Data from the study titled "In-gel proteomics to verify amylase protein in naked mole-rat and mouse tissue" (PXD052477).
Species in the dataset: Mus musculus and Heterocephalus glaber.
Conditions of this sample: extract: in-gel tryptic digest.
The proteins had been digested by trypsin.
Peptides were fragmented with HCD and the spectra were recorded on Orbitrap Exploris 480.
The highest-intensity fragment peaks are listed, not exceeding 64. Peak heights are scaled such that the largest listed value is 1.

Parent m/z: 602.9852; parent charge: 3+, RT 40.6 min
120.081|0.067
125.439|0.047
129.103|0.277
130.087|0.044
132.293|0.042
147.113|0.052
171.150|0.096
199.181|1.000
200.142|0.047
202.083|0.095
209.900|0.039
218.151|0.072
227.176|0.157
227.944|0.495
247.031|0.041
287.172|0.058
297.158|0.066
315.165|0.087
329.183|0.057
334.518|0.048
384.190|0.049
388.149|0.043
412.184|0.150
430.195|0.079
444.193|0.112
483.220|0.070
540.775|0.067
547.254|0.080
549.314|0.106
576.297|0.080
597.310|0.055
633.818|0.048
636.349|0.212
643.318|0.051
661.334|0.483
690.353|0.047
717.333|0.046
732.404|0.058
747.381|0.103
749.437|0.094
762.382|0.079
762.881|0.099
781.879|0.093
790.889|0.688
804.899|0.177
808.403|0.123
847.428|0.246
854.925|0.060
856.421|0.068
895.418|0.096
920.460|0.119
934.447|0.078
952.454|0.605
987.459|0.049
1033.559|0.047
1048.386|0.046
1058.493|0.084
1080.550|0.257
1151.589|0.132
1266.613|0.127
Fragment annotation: y1 = 147.113; y2 = 218.151; y5 = 661.334; y6 = 808.403; y8 = 952.454; y9 = 1080.550; y9++ = 540.775; y10 = 1151.589; y10++ = 576.297; y11 = 1266.613; y11++ = 633.818; y12++ = 690.353; y14++ = 762.382; y15++ = 790.889; y16++ = 847.428; b2 = 227.176; y1-H2O = 129.103; y1-NH3 = 130.087; y2-H2O = 200.142; y3-NH3 = 329.183; y4-NH3 = 547.254; y8-H2O = 934.447; y15-H2O++ = 781.879; a2 = 199.181; prec-NH3+++ = 597.310; int GGS = 202.083; int DAK = 315.165; imm. F = 120.081; y14++ isotope = 762.881
ID: IIGGSLDAKGSFPW(+31.99)QAK
Confidence: 0.90
Modifications: dioxidation on W14
Calculated monoisotopic mass: 1805.9312 Da
Error: +1.4 ppm
Bonds covered: 12 of 16
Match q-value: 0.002
Neutral mass: 1805.934 Da
Stretches of unproven order: G4-S5, G10-S11, P13-Q15